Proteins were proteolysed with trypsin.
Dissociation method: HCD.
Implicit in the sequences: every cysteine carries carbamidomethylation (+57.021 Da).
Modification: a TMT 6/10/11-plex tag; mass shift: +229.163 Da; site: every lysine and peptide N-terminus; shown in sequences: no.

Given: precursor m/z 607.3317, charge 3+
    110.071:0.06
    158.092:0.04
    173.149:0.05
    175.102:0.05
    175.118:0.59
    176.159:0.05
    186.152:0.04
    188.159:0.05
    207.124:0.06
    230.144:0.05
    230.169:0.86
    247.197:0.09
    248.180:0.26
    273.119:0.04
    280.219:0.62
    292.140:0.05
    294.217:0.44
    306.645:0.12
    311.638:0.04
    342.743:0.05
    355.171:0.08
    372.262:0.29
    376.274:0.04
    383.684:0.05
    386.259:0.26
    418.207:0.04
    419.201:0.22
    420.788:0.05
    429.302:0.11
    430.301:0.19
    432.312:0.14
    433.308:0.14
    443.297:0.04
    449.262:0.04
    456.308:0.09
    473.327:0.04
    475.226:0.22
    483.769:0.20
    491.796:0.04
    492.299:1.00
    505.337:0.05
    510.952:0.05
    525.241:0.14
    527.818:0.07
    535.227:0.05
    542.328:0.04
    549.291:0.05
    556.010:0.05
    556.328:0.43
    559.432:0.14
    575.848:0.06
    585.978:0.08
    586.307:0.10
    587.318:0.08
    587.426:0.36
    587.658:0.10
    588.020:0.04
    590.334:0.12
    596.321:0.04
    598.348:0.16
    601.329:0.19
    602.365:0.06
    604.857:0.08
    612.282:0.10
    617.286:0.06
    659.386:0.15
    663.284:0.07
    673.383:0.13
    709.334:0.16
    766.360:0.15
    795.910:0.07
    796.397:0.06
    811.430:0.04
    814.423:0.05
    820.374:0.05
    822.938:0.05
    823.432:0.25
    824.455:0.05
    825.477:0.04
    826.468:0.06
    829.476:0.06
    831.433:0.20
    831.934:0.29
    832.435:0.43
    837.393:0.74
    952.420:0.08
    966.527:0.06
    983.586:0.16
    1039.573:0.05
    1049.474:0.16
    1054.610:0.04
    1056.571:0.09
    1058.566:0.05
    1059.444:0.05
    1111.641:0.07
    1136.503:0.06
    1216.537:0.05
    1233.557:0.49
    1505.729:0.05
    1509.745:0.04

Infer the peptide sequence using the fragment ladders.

The precursor m/z of 607.3317 at charge 3+ translates to a neutral mass of 1818.973 Da.

Here is the y series, read from the C-terminus and starting from water plus a proton (19.018):
y1 175.118: +156.100 = R
y3 418.207: +243.089 = possibly D + Q, or E + N, or G + W
y4 475.226: +57.019 = G
y5 612.282: +137.056 = H
y6 709.334: +97.052 = P
y7 766.360: +57.026 = G
y8 837.393: +71.033 = A
y9 952.420: +115.027 = D
y10 1049.474: +97.054 = P
y11 1136.503: +87.029 = S
y12 1233.557: +97.054 = P
Delta mass, final y ion to intact peptide (MH+): 586.42 = K(+229.16) with the terminal +229.16

Beginning at a proton (1.007), read the b ions from the N-terminus:
b1 587.426: +586.419 = K(+229.16) with the terminal +229.16
b? 983.586: +396.160 = unidentified residues
b? 1111.641: +128.055 = possibly Q, or A + G

Partial sequence: KPSPDAGPHG{243.089}R.

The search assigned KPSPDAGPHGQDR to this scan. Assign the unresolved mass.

QD accounts for the 243.089 gap (calc. 243.086).
The whole peptide comes to 1818.974 Da, against 1818.973 measured.

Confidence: 99%
Fragment matches:
492.299 b5++
230.169 cleaved tag
837.393 y8
175.118 y1
1233.557 y12
294.217 b1++
556.328 b7++
587.426 b1
386.259 b3++
823.432 b12++
419.201 y8++
475.226 y4
601.329 prec-H2O+++
709.334 y6
983.586 b5
1049.474 y10
766.360 y7
525.241 y10++
559.432 a1
673.383 b9++
306.645 y5++
612.282 y5
355.171 y6++
604.857 b8++
952.420 y9
527.818 b6++
1111.641 b7
1136.503 y11
617.286 y12++
110.071 imm. H
342.743 b2++
292.140 GPH internal
1216.537 y12-NH3
383.684 y7++
820.374 y8-NH3
535.227 PHGQD internal
158.092 y1-NH3
418.207 y3
273.119 y2-NH3